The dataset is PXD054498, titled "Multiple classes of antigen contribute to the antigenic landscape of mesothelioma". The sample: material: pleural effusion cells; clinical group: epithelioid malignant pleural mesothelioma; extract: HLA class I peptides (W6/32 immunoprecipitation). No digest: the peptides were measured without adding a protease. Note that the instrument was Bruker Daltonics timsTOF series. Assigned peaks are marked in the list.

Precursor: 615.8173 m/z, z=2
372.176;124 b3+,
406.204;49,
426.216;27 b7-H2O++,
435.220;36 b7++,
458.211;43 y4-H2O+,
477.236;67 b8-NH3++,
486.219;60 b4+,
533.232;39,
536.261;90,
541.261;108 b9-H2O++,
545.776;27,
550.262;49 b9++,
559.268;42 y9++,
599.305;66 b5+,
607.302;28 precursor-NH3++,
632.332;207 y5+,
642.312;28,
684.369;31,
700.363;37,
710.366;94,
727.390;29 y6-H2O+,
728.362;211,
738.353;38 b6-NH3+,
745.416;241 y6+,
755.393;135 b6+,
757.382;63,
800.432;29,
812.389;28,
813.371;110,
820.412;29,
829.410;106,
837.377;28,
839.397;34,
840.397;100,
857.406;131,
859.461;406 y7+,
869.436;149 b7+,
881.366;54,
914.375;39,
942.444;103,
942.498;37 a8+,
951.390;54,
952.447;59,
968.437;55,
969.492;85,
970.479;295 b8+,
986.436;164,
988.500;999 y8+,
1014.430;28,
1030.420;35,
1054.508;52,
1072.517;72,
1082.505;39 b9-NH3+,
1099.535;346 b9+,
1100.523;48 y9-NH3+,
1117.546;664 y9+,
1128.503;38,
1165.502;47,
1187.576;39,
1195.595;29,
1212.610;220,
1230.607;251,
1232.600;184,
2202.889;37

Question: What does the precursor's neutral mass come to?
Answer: Neutral mass = 2 × (m/z − 1.00728) = 1229.620 Da.

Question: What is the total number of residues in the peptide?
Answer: A total of 10 residues.

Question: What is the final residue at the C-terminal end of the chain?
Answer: L/I, leucine or isoleucine.

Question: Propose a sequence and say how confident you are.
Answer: IEENLRNTEL (firm, 99%)

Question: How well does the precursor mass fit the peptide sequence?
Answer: The error is -4.2 ppm relative to the theoretical m/z of 615.8199.

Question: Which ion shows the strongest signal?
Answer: The peak at m/z 988.500 comes from y8+, that is, the last 8 residues (ENLRNTEL), charge 1+.

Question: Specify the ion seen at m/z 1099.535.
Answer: The signal at m/z 1099.535 corresponds to b9+, namely the first 9 residues (IEENLRNTE), charge 1+.